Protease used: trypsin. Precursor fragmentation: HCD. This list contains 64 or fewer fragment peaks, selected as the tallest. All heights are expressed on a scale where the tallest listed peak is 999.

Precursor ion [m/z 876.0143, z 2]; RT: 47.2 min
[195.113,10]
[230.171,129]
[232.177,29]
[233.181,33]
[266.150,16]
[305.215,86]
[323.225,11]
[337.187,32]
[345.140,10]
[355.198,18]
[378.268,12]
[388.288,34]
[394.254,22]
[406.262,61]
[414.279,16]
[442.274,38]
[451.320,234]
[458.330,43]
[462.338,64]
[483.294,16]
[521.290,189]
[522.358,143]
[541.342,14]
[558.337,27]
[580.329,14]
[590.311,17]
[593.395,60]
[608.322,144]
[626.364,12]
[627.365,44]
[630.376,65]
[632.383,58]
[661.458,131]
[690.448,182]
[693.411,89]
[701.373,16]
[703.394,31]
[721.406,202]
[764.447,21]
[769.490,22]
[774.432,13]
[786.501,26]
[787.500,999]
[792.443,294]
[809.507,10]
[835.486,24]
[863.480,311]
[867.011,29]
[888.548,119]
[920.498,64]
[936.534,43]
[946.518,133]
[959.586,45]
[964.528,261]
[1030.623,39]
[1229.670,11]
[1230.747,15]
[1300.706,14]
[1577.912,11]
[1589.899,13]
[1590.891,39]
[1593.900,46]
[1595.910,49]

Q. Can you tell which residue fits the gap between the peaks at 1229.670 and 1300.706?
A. Taking the difference yields 71.036, in agreement with alanine (A), residue mass 71.037.

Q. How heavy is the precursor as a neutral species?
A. 1750.014 Da, which is the difference m/z − 1.00728 multiplied by 2.

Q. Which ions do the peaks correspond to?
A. {"y1 +K(+304.21)": 451.32, "y2 +A": 522.36, "y3 +A": 593.40, "y4 +P": 690.45, "y5 +P": 787.50, "y6 +T": 888.55, "y7 +A": 959.59, "y8 +A": 1030.62, "y10 +SL": 1230.75, "b1 +(+304.21)-T": 406.26, "b2 +D": 521.29, "b3 +S": 608.32, "b4 +L": 721.41, "b5 +A": 792.44, "b6 +A": 863.48, "b7 +T": 964.53, "b10 +PPA": 1229.67, "b11 +A": 1300.71, "b3-H2O": 590.31, "b4-H2O": 703.39, "b5-H2O": 774.43, "b7-H2O": 946.52, "a1": 378.27, "a3": 580.33, "a4": 693.41, "a5": 764.45, "a6": 835.49, "a7": 936.53, "prec-H2O^2+": 867.01, "int. PP": 195.11, "int. PPA": 266.15, "int. PPAA": 337.19, "intact tag": 305.22}

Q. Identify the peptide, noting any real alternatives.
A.
#1 (+304.21)-TDSLAATPPAAK(+304.21), 99%